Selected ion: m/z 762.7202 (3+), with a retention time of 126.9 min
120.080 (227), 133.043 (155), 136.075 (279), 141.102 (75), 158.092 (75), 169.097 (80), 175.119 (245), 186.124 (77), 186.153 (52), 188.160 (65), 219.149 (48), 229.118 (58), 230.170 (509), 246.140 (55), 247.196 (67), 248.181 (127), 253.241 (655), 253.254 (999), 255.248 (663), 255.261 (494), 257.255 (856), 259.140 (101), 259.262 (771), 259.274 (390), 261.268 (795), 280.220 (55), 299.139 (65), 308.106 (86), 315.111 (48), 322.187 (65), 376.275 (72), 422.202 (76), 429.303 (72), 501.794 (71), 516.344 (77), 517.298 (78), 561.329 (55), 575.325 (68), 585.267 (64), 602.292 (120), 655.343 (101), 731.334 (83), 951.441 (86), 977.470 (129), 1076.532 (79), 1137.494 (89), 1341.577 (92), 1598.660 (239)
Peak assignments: 175.119 is y1 +R; 602.292 is y4 +YYT; 731.334 is y5 +E; 977.470 is y7 +FV; 1137.494 is y8 +C(cam); 1341.577 is y10 +GF; 1598.660 is y12 +PC(cam); 501.794 is b5 2+; 575.325 is b6 2+ +F; 655.343 is b7 2+ +C(cam); 158.092 is y1-NH3; 259.140 is y2-NH3; 422.202 is y3-NH3; 585.267 is y4-NH3; 315.111 is int. PC(cam)G; 120.080 is immonium F; 133.043 is immonium C(cam); 136.075 is immonium Y; 230.170 is intact tag
ID: (tmt)-K(tmt)TPC(cam)GFC(cam)FVEYYTR
Confidence: very high
Other possibilities: none close
Modifications: a TMT 6/10/11-plex tag on the N-terminus, a TMT 6/10/11-plex tag on K1, carbamidomethylation on C4 and carbamidomethylation on C7; Mass error: +0.4 ppm; Cleavages seen: 8 of 13; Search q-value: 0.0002; Measured neutral mass: 2285.139 Da; Order taken from the database: K1-T2, P3-C4, F8-V9, Y11-T13

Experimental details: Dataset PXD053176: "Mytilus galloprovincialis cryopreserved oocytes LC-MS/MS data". Organism of origin: Mytilus galloprovincialis. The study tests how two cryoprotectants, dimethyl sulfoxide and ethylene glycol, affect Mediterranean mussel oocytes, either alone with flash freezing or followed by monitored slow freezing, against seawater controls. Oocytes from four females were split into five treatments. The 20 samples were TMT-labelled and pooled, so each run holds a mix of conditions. Experimental condition: material: oocytes; multiplexed conditions: seawater control, DMSO 1.5 M, ethylene glycol 1.5 M, each cryoprotectant with flash freezing or monitored slow freezing; fraction: 7. Enzymatic digestion was performed using trypsin. The mass spectrometer used for acquisition was LTQ Orbitrap Elite.